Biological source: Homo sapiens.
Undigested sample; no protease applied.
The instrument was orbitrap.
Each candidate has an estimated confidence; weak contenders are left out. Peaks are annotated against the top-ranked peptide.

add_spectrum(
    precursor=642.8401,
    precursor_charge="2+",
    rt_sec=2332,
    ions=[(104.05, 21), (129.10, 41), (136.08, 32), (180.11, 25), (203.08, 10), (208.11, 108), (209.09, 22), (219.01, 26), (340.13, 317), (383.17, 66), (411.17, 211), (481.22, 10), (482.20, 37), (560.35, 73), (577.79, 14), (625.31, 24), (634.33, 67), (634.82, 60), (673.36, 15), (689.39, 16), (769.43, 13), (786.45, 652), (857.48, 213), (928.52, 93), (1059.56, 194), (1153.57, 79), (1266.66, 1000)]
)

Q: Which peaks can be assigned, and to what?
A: 560.35 -> y5, 689.39 -> y6 +E, 786.45 -> y7 +P, 857.48 -> y8 +A, 928.52 -> y9 +A, 1059.56 -> y10 +M, 1153.57 -> b11, 208.11 -> b2-H2O, 209.09 -> b2-NH3, 340.13 -> b3-NH3, 411.17 -> b4-NH3, 481.22 -> b5-H2O, 482.20 -> b5-NH3, 203.08 -> int(MA), 104.05 -> imm M

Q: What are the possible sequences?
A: QPMAAPEGKRSL
Posterior probability: 99%

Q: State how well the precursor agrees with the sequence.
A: Theoretical m/z = 642.8401, thus error = 0.0 ppm.

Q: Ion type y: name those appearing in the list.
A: y5, y6, y7, y8, y9 and y10.

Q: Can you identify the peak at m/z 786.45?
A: The signal at m/z 786.45 corresponds to y7, namely the last 7 residues (PEGKRSL), charge 1+.